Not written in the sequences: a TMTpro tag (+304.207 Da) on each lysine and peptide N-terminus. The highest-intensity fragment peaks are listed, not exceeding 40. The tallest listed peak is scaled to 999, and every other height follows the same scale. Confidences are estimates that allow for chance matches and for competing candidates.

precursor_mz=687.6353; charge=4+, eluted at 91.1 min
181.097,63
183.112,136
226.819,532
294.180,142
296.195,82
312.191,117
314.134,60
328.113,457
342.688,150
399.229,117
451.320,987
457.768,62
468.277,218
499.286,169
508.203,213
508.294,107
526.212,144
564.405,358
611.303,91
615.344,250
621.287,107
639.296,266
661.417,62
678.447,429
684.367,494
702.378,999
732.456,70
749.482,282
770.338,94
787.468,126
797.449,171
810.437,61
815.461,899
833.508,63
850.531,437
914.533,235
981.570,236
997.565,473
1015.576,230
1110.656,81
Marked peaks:
y1 +K 451.320
y2 +L 564.405
y3 +N 678.447
y4 +A 749.482
y5 +T 850.531
y6 +M 981.570
y12++ 810.437
b1 +Y 468.277
b2 +F 615.344
b3 +S 702.378
b4 +I 815.461
b5 +V 914.533
b6 +T 1015.576
y3-NH3 661.417
y4-NH3 732.456
y5-NH3 833.508
b3-H2O 684.367
b4-H2O 797.449
b6-H2O 997.565
b7-H2O 1110.656
a4 787.468
internal TIP-H2O 294.180
internal TIP 312.191
internal DPT 314.134
internal PDD 328.113
internal PDDPT 526.212
internal PDDPTL 639.296
Top hit: YFSIVTIPDDPTLMTANLK (confidence 99%)
Modified residues: only the fixed ones; Chemical formula: C114[13C]14H205N23[15N]4O36S; Monoisotopic mass: 2746.5112 Da; Mass error: +0.3 ppm; Share of listed intensity explained: 81%; Protein match: Flagellar assembly factor FliW (fliW, Q6MQD1); Location: 92-110; Precursor neutral mass: 2746.512 Da

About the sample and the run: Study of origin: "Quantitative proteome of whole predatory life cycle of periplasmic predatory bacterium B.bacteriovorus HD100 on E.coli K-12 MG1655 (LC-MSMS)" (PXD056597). Sample organism: Bdellovibrio bacteriovorus HD100. The sample: strain: HD100 and K-12 MG1655; material: cell pellet; genotype: wild type; medium: Ca/HEPES buffer. Proteolytic enzyme: trypsin. Mass spectrometer: Orbitrap Fusion Lumos.